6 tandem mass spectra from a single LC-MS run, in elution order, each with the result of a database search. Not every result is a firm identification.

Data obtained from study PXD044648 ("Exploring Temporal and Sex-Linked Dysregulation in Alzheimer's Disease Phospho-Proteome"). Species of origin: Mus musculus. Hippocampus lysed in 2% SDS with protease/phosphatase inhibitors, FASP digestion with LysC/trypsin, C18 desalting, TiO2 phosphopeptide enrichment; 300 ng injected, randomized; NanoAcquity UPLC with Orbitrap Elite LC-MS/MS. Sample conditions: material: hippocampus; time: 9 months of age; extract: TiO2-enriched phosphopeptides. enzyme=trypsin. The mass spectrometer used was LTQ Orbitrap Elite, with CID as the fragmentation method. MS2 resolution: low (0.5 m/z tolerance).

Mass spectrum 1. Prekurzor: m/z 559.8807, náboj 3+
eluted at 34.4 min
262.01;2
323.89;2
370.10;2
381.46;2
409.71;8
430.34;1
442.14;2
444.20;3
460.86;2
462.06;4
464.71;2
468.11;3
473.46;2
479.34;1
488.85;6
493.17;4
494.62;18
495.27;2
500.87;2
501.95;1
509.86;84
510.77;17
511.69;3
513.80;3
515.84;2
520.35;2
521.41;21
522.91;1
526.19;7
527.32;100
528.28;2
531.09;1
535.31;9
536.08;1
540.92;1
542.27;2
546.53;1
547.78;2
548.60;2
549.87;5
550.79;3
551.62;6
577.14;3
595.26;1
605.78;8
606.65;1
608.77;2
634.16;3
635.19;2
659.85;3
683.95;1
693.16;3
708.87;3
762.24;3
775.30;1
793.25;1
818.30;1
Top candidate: S(ph)GSRPQS(ph)PSGDAESR
Reliability: medium, 65%
Next best: SGS(ph)RPQS(ph)PSGDAESR (very low, 30%)
Marked peaks, taking the likeliest candidate:
262.01;2 y2
323.89;2 unknown
370.10;2 unknown
381.46;2 b7-H3PO4++
409.71;8 y8++
430.34;1 unknown
442.14;2 unknown
444.20;3 unknown
460.86;2 unknown
462.06;4 y4
464.71;2 unknown
468.11;3 b4
473.46;2 unknown
479.34;1 unknown
488.85;6 unknown
493.17;4 y9++
494.62;18 unknown
495.27;2 unknown
500.87;2 unknown
501.95;1 unknown
509.86;84 unknown
510.77;17 unknown
511.69;3 unknown
513.80;3 unknown
515.84;2 unknown
520.35;2 unknown
521.41;21 unknown
522.91;1 unknown
526.19;7 unknown
527.32;100 prec-H3PO4+++
528.28;2 unknown
531.09;1 unknown
535.31;9 unknown
536.08;1 unknown
540.92;1 unknown
542.27;2 unknown
546.53;1 unknown
547.78;2 unknown
548.60;2 unknown
549.87;5 unknown
550.79;3 unknown
551.62;6 unknown
577.14;3 y5
595.26;1 unknown
605.78;8 y11++
606.65;1 unknown
608.77;2 unknown
634.16;3 y6
635.19;2 unknown
659.85;3 b13-H3PO4++
683.95;1 unknown
693.16;3 b6
708.87;3 b13++
762.24;3 b7-H3PO4
775.30;1 unknown
793.25;1 unknown
818.30;1 unknown

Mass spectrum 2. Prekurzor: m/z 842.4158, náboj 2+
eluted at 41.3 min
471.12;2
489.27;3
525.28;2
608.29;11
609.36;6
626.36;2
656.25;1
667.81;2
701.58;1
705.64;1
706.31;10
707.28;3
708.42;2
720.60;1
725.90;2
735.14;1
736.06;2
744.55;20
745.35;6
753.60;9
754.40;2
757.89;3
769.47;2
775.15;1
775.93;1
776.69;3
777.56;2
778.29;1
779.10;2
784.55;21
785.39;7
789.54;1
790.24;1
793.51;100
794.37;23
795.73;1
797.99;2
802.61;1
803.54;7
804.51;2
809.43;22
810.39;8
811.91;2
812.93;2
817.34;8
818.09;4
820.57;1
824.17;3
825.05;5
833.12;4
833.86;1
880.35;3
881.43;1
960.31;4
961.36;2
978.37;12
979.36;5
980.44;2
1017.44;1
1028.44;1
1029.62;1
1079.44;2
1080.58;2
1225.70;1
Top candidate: VAVVRT(ph)PPKS(ph)PSASK
Reliability: medium, 75%
Next best: VAVVRT(ph)PPKSPS(ph)ASK (very low, 15%); VAVVRT(ph)PPKSPSAS(ph)K (very low, 5%)
Marked peaks, taking the likeliest candidate:
471.12;2 unknown
489.27;3 y5
525.28;2 unknown
608.29;11 b6-H3PO4
609.36;6 unknown
626.36;2 unknown
656.25;1 unknown
667.81;2 unknown
701.58;1 unknown
705.64;1 unknown
706.31;10 b6
707.28;3 b6 13C
708.42;2 unknown
720.60;1 unknown
725.90;2 unknown
735.14;1 unknown
736.06;2 unknown
744.55;20 unknown
745.35;6 unknown
753.60;9 unknown
754.40;2 unknown
757.89;3 unknown
769.47;2 unknown
775.15;1 unknown
775.93;1 unknown
776.69;3 unknown
777.56;2 unknown
778.29;1 unknown
779.10;2 unknown
784.55;21 y7
785.39;7 unknown
789.54;1 unknown
790.24;1 unknown
793.51;100 prec-H3PO4++
794.37;23 unknown
795.73;1 unknown
797.99;2 unknown
802.61;1 unknown
803.54;7 b7
804.51;2 b7 13C
809.43;22 unknown
810.39;8 unknown
811.91;2 unknown
812.93;2 unknown
817.34;8 unknown
818.09;4 unknown
820.57;1 unknown
824.17;3 unknown
825.05;5 unknown
833.12;4 unknown
833.86;1 unknown
880.35;3 y9-H3PO4
881.43;1 unknown
960.31;4 y9-H2O
961.36;2 unknown
978.37;12 y9
979.36;5 y9 13C
980.44;2 unknown
1017.44;1 unknown
1028.44;1 unknown
1029.62;1 unknown
1079.44;2 unknown
1080.58;2 unknown
1225.70;1 unknown

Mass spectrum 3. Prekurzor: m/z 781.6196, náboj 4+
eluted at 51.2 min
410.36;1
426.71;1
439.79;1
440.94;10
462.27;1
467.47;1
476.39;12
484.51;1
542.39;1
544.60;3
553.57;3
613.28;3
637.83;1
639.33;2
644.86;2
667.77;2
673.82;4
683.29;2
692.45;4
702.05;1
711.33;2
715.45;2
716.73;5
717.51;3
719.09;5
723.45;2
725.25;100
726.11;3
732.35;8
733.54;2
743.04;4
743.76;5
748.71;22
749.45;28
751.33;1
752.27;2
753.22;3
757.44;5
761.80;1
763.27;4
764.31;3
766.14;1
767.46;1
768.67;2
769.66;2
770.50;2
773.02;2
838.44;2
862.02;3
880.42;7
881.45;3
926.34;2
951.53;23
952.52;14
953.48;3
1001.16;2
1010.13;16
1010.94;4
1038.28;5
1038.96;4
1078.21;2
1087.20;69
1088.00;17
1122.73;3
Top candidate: KAEAAAAPAVAPGPAQPGHVS(ph)PTPATTS(ph)PGEK
Reliability: low, 45%
Next best: KAEAAAAPAVAPGPAQPGHVS(ph)PT(ph)PATTSPGEK (very low, 15%); KAEAAAAPAVAPGPAQPGHVSPT(ph)PATTS(ph)PGEK (very low, 10%)
Marked peaks, taking the likeliest candidate:
410.36;1 unknown
426.71;1 unknown
439.79;1 unknown
440.94;10 b10++
462.27;1 unknown
467.47;1 unknown
476.39;12 b11++
484.51;1 unknown
542.39;1 unknown
544.60;3 unknown
553.57;3 unknown
613.28;3 b7
637.83;1 unknown
639.33;2 unknown
644.86;2 unknown
667.77;2 unknown
673.82;4 unknown
683.29;2 unknown
692.45;4 unknown
702.05;1 unknown
711.33;2 unknown
715.45;2 unknown
716.73;5 unknown
717.51;3 unknown
719.09;5 unknown
723.45;2 unknown
725.25;100 y21+++
726.11;3 unknown
732.35;8 unknown
733.54;2 unknown
743.04;4 unknown
743.76;5 unknown
748.71;22 y22+++
749.45;28 unknown
751.33;1 unknown
752.27;2 unknown
753.22;3 unknown
757.44;5 unknown
761.80;1 unknown
763.27;4 unknown
764.31;3 unknown
766.14;1 unknown
767.46;1 unknown
768.67;2 unknown
769.66;2 unknown
770.50;2 unknown
773.02;2 unknown
838.44;2 unknown
862.02;3 y16++
880.42;7 b10
881.45;3 b10 13C
926.34;2 unknown
951.53;23 b11
952.52;14 b11 13C
953.48;3 unknown
1001.16;2 unknown
1010.13;16 y19++
1010.94;4 unknown
1038.28;5 unknown
1038.96;4 unknown
1078.21;2 unknown
1087.20;69 y21++
1088.00;17 unknown
1122.73;3 unknown

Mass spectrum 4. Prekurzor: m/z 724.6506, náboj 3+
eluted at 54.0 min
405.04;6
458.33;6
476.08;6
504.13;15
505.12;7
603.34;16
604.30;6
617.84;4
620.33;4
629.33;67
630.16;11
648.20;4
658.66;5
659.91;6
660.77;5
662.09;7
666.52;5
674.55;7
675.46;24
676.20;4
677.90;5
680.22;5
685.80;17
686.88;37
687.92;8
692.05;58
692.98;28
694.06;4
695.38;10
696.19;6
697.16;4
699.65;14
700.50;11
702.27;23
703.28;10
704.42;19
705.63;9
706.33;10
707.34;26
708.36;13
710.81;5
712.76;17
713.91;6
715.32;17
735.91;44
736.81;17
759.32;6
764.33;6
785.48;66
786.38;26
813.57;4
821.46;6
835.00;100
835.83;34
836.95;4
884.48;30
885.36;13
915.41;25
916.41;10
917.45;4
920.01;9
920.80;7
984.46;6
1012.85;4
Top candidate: FGEAVVVGRPGS(ph)GDGDSDQSR
Reliability: fairly high, 95%
Next best: none in contention
Elemental formula: C85H135N28O37P
Precursor error: +0.9 ppm
Matched intensity: 56%
Marked peaks:
405.04;6 b4
458.33;6 unknown
476.08;6 unknown
504.13;15 b5
505.12;7 unknown
603.34;16 b6
604.30;6 b6 13C
617.84;4 unknown
620.33;4 unknown
629.33;67 y12++
630.16;11 unknown
648.20;4 unknown
658.66;5 unknown
659.91;6 unknown
660.77;5 unknown
662.09;7 unknown
666.52;5 unknown
674.55;7 unknown
675.46;24 unknown
676.20;4 unknown
677.90;5 unknown
680.22;5 unknown
685.80;17 unknown
686.88;37 y14-H3PO4++
687.92;8 unknown
692.05;58 prec-H3PO4+++
692.98;28 unknown
694.06;4 unknown
695.38;10 unknown
696.19;6 unknown
697.16;4 unknown
699.65;14 unknown
700.50;11 unknown
702.27;23 b7
703.28;10 b7 13C
704.42;19 unknown
705.63;9 unknown
706.33;10 unknown
707.34;26 y13++ or y6
708.36;13 unknown
710.81;5 unknown
712.76;17 unknown
713.91;6 unknown
715.32;17 unknown
735.91;44 y14++
736.81;17 unknown
759.32;6 b8
764.33;6 y7
785.48;66 y15++ or b17-H3PO4++
786.38;26 unknown
813.57;4 unknown
821.46;6 unknown
835.00;100 y16++
835.83;34 unknown
836.95;4 unknown
884.48;30 y17++
885.36;13 unknown
915.41;25 b9
916.41;10 b9 13C
917.45;4 unknown
920.01;9 y18++
920.80;7 unknown
984.46;6 unknown
1012.85;4 y20++

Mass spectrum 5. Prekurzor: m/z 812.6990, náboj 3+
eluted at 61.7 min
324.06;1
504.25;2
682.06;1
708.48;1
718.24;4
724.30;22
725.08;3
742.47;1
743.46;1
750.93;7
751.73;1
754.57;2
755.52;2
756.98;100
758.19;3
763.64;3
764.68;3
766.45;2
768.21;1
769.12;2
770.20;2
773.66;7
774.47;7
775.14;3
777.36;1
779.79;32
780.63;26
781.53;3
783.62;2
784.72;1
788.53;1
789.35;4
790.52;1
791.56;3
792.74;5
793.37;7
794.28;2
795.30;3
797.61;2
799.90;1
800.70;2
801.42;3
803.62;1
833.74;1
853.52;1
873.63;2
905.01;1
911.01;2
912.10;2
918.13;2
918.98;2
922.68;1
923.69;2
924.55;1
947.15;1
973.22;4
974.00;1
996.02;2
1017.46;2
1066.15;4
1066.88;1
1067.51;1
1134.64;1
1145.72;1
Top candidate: APHWTSASLTEAAAHPHS(ph)PEMK
Reliability: fairly high, 90%
Next best: none in contention
Elemental formula: C103H155N30O35PS
Precursor error: +0.9 ppm
Matched intensity: 52%
Marked peaks:
324.06;1 unknown
504.25;2 unknown
682.06;1 unknown
708.48;1 unknown
718.24;4 unknown
724.30;22 y20-H3PO4+++
725.08;3 unknown
742.47;1 unknown
743.46;1 unknown
750.93;7 unknown
751.73;1 unknown
754.57;2 unknown
755.52;2 unknown
756.98;100 y20+++
758.19;3 unknown
763.64;3 unknown
764.68;3 unknown
766.45;2 b15++
768.21;1 unknown
769.12;2 unknown
770.20;2 unknown
773.66;7 unknown
774.47;7 unknown
775.14;3 unknown
777.36;1 unknown
779.79;32 prec-H3PO4+++
780.63;26 unknown
781.53;3 unknown
783.62;2 unknown
784.72;1 unknown
788.53;1 unknown
789.35;4 unknown
790.52;1 unknown
791.56;3 unknown
792.74;5 unknown
793.37;7 unknown
794.28;2 unknown
795.30;3 unknown
797.61;2 unknown
799.90;1 unknown
800.70;2 unknown
801.42;3 unknown
803.62;1 unknown
833.74;1 unknown
853.52;1 unknown
873.63;2 unknown
905.01;1 unknown
911.01;2 unknown
912.10;2 unknown
918.13;2 b18-H3PO4++
918.98;2 unknown
922.68;1 unknown
923.69;2 unknown
924.55;1 unknown
947.15;1 unknown
973.22;4 y18++
974.00;1 unknown
996.02;2 unknown
1017.46;2 unknown
1066.15;4 y19++
1066.88;1 unknown
1067.51;1 unknown
1134.64;1 unknown
1145.72;1 unknown

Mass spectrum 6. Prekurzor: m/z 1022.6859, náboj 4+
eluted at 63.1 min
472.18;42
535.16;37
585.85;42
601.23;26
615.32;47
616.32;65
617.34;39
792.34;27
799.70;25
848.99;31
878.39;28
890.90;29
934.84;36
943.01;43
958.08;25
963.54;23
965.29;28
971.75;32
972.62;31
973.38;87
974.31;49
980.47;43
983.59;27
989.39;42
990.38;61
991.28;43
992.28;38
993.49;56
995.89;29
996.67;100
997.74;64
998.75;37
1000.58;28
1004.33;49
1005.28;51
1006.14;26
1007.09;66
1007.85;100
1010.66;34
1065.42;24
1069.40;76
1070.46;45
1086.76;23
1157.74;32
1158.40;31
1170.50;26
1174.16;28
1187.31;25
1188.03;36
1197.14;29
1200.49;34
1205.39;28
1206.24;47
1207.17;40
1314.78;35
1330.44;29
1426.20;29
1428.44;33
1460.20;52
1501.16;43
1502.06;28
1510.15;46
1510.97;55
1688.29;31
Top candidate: ETEVSKGSAES(ph)PDEGITTTEGEGEC(cam)EQTPEELEPVEK
Reliability: low, 55%
Next best: ETEVS(ph)KGSAESPDEGITTTEGEGEC(cam)EQTPEELEPVEK (very low, 15%); ETEVSKGS(ph)AESPDEGITTTEGEGEC(cam)EQTPEELEPVEK (very low, 15%); ET(ph)EVSKGSAESPDEGITTTEGEGEC(cam)EQTPEELEPVEK (very low, 5%)
Marked peaks, taking the likeliest candidate:
472.18;42 y4
535.16;37 unknown
585.85;42 unknown
601.23;26 y5
615.32;47 unknown
616.32;65 unknown
617.34;39 unknown
792.34;27 b15++
799.70;25 b16-H3PO4++
848.99;31 b16++
878.39;28 unknown
890.90;29 unknown
934.84;36 unknown
943.01;43 unknown
958.08;25 unknown
963.54;23 unknown
965.29;28 unknown
971.75;32 unknown
972.62;31 unknown
973.38;87 unknown
974.31;49 unknown
980.47;43 unknown
983.59;27 unknown
989.39;42 unknown
990.38;61 unknown
991.28;43 unknown
992.28;38 unknown
993.49;56 unknown
995.89;29 unknown
996.67;100 unknown
997.74;64 unknown
998.75;37 unknown
1000.58;28 b19++
1004.33;49 unknown
1005.28;51 unknown
1006.14;26 unknown
1007.09;66 unknown
1007.85;100 unknown
1010.66;34 unknown
1065.42;24 b20++
1069.40;76 y9
1070.46;45 y9 13C
1086.76;23 unknown
1157.74;32 unknown
1158.40;31 b22++
1170.50;26 y10
1174.16;28 unknown
1187.31;25 unknown
1188.03;36 unknown
1197.14;29 unknown
1200.49;34 unknown
1205.39;28 unknown
1206.24;47 unknown
1207.17;40 unknown
1314.78;35 unknown
1330.44;29 unknown
1426.20;29 unknown
1428.44;33 unknown
1460.20;52 unknown
1501.16;43 unknown
1502.06;28 unknown
1510.15;46 b28++
1510.97;55 unknown
1688.29;31 unknown